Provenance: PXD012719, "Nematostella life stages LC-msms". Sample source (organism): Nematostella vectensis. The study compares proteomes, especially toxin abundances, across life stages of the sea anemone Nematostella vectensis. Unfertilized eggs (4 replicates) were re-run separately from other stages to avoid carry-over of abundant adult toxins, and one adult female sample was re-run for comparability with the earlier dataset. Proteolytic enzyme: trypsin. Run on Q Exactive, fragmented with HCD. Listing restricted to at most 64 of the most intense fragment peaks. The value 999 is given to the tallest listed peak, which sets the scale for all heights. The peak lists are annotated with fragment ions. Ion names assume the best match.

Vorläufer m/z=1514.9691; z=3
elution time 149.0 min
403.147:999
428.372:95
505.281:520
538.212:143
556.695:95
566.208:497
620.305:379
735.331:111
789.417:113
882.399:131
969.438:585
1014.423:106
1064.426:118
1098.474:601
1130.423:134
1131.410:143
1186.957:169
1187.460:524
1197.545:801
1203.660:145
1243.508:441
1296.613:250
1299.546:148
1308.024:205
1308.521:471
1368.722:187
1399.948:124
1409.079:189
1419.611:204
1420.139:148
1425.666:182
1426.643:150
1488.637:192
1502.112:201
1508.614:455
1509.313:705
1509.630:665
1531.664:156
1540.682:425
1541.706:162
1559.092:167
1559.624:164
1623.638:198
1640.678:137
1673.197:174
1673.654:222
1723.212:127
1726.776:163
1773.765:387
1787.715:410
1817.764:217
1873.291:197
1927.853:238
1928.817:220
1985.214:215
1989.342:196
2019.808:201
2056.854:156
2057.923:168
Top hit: unidentified
Observed mass: 4541.885 Da